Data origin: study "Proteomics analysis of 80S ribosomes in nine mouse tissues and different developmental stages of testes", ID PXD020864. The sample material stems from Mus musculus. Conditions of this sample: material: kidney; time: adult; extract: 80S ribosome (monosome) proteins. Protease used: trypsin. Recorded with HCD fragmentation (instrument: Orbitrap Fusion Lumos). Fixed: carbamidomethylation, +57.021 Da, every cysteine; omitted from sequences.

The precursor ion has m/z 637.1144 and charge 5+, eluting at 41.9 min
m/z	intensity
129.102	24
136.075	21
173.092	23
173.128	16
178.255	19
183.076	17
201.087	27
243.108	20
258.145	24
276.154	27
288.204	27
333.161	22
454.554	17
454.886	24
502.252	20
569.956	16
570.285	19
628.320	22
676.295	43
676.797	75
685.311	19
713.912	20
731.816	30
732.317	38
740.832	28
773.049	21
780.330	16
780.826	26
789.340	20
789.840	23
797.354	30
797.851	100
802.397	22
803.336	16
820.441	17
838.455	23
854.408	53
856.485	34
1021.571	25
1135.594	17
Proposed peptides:
  HVAGHYISPFHDIPLKADCKEEHDIPR [60%]
Neutral mass: 3180.536 Da
Matched peaks:
676.797,y11-NH3 2+
454.886,b12 3+ M+1
333.161,b6 2+
136.075,imm. Y
773.049,y19 3+
502.252,b5
570.285,y14 3+ M+1
685.311,y11 2+
454.554,b12 3+
569.956,y14 3+